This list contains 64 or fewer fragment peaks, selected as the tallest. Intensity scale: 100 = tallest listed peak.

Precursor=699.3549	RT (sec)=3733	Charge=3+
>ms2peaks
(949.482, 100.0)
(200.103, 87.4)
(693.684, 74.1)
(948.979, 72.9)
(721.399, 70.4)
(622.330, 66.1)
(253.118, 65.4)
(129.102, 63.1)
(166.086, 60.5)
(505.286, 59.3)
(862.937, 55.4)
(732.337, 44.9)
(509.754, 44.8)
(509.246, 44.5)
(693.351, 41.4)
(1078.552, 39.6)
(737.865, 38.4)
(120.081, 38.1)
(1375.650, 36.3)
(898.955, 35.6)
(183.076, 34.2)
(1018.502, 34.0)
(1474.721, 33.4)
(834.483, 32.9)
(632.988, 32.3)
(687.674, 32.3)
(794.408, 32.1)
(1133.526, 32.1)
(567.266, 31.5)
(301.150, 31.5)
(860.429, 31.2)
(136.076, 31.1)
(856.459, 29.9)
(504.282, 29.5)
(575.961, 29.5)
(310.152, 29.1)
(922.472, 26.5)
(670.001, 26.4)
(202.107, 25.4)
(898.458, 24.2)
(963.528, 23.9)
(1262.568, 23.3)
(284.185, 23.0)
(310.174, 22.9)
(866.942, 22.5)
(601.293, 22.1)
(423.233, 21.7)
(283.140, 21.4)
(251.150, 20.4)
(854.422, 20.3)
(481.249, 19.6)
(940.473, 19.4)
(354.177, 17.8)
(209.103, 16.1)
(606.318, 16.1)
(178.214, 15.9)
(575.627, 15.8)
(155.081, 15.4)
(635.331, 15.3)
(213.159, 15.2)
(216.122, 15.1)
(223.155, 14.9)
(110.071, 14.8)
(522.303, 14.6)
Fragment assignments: 110.071 is H immonium; 120.081 is F immonium; 136.076 is Y immonium; 166.086 is y1+; 183.076 is b2-NH3+; 200.103 is b2+; 209.103 is int. AH; 213.159 is int. IV; 223.155 is int. HI-CO; 251.150 is int. HI; 253.118 is y2+; 283.140 is b3-H2O+; 301.150 is b3+; 310.152 is int. TAH; 354.177 is b4-H2O+; 423.233 is int. TAHI; 481.249 is a5+; 509.246 is b5+; 509.754 is y9++; 567.266 is y10++; 601.293 is y5+; 622.330 is b6+; 632.988 is y17+++; 693.351 is p-H2O+++; 693.684 is p-NH3+++; 721.399 is b7+; 732.337 is y6+; 737.865 is y13++; 794.408 is y14++; 834.483 is b8+; 854.422 is y15-NH3++; 860.429 is y7+; 862.937 is y15++; 898.458 is y16++; 898.955 is y16++ isotope; 922.472 is b17++; 940.473 is y17-NH3++; 948.979 is y17++; 949.482 is y17++ isotope; 963.528 is b9+; 1018.502 is y9+; 1078.552 is b10+; 1133.526 is y10+; 1262.568 is y11+; 1375.650 is y12+; 1474.721 is y13+
Top candidate: AQTAHIVLEDGTKMKGYSF, probability 0.99
Chemical formula: C93H146N24O29S; Share of listed intensity explained: 78%; Protein: Carbamoyl-phosphate synthase [ammonia], mitochondrial (CPS1, P31327); Residues: 43-61; Order not shown by the fragments: A1-Q2, G11-T12, K15-Y17

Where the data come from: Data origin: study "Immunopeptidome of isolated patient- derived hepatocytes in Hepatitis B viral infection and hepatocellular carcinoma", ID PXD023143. Species: Homo sapiens. Experimental condition: extract: HLA-I bound peptides (immunoprecipitation). These are peptides measured without any protease digest. Instrument used: Orbitrap Fusion Lumos. Fragmentation used: HCD.